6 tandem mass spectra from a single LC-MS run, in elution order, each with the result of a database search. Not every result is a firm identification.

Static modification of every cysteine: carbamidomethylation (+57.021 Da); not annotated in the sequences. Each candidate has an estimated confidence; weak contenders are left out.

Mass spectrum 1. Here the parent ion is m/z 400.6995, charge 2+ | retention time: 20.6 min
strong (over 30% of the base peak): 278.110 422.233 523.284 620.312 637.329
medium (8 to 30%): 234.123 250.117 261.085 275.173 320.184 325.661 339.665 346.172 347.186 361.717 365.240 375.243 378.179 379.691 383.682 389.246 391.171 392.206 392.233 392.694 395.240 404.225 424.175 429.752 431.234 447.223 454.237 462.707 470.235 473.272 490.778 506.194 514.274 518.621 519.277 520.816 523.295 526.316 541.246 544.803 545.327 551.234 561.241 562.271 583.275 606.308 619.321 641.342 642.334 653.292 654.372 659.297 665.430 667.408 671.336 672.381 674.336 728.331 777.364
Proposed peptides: {"YNTFGAK": "99%"}
What each peak is:
m/z 250.117: a2+
m/z 261.085: b2-NH3+
m/z 275.173: y3+
m/z 278.110: b2+
m/z 404.225: y4-H2O+
m/z 422.233: y4+
m/z 523.284: y5+
m/z 619.321: y6-H2O+
m/z 620.312: y6-NH3+
m/z 637.329: y6+

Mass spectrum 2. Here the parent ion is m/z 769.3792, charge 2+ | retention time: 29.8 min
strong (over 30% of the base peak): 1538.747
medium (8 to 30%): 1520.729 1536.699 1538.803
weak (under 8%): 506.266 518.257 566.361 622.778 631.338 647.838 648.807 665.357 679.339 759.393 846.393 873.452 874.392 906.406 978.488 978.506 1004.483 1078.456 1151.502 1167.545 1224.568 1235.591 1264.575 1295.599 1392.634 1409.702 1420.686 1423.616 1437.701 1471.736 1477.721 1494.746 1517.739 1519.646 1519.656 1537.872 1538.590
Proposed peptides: {"IEAGYMNQIQENK": "90%"}
What each peak is:
m/z 518.257: y4+
m/z 631.338: y5+
m/z 759.393: y6+
m/z 873.452: y7+
m/z 1004.483: y8+
m/z 1167.545: y9+
m/z 1224.568: y10+
m/z 1295.599: y11+

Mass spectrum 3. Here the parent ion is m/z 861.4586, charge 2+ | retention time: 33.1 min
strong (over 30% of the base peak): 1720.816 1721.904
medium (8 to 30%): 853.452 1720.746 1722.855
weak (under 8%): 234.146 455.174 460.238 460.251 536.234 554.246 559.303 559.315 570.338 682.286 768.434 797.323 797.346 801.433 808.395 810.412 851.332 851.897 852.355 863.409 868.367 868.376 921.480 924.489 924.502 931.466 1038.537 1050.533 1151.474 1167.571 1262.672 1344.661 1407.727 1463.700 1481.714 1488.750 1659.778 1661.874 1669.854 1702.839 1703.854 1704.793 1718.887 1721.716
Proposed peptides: {"WKDYSKLEIVPESK": "90%"}
What each peak is:
m/z 234.146: y2+
m/z 460.238: y4+
m/z 559.303: y5+
m/z 801.433: y7+
m/z 808.395: b6+
m/z 921.480: b7+
m/z 1050.533: b8+
m/z 1262.672: b10+
m/z 1407.727: y12+
m/z 1488.750: b12+
m/z 1721.904: p+

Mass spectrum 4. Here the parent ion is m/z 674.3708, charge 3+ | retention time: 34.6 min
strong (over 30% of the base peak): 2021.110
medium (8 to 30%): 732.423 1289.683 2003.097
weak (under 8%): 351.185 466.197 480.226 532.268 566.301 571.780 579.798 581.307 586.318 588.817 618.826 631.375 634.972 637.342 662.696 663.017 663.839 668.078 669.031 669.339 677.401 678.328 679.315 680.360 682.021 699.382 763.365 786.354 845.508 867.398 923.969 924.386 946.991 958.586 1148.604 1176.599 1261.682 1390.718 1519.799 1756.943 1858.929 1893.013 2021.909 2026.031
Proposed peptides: {"KNNDKVYNSLITGNLTVK": "90%"}
What each peak is:
m/z 480.226: b8-NH3++
m/z 532.268: b9++
m/z 579.798: b10-H2O++
m/z 631.375: y6+
m/z 699.382: b6+
m/z 732.423: y7+
m/z 845.508: y8+
m/z 946.991: y17++
m/z 958.586: y9+
m/z 1148.604: a10+
m/z 1176.599: b10+
m/z 1261.682: a11+
m/z 1289.683: b11+
m/z 1390.718: b12+
m/z 1893.013: y17+
m/z 2021.110: p+

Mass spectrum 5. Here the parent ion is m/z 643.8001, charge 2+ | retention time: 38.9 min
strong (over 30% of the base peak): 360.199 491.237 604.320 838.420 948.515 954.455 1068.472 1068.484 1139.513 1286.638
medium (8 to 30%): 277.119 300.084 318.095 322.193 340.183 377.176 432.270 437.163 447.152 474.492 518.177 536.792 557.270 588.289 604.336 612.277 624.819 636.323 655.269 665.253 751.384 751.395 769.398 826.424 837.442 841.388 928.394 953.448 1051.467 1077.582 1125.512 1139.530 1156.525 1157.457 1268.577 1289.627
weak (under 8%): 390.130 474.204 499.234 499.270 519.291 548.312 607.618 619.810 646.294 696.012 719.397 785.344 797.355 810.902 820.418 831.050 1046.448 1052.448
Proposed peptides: {"FADDSFIMGQR": "99%"}
What each peak is:
m/z 300.084: int DDS-H2O
m/z 318.095: int DDS
m/z 360.199: y3+
m/z 491.237: y4+
m/z 604.320: y5+
m/z 665.253: b6-H2O+
m/z 751.395: y6+
m/z 820.418: y7-H2O+
m/z 838.420: y7+
m/z 953.448: y8+
m/z 1068.472: y9+
m/z 1139.513: y10+

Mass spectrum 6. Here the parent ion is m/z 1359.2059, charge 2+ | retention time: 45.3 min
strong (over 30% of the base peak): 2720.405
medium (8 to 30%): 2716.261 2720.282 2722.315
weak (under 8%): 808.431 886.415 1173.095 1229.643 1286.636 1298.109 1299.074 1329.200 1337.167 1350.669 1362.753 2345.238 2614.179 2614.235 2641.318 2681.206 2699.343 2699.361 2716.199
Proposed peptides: {"VGTDVTSSSSKYYAVTGATGVLAQLNK": "60%", "something else": "40%"}
What each peak is:
m/z 1350.669: p-NH3++
m/z 2345.238: y23+

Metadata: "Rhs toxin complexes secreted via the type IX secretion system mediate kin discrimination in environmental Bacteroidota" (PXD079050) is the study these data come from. The material is from Chryseobacterium nematophagum. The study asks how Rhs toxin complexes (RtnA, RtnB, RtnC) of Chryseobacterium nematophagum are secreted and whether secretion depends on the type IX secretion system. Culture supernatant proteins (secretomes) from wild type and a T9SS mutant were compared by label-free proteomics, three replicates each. Overnight culture supernatants were filtered and proteins precipitated with TCA, then digested with trypsin by FASP. Peptides were run by nanoLC on a C18 Aurora column coupled to a timsTOF HT in DDA-PASEF mode. Sample conditions: material: culture supernatant (secreted proteins); time: overnight culture; extract: TCA precipitation. Digestion was done with trypsin. Recorded on timsTOF HT.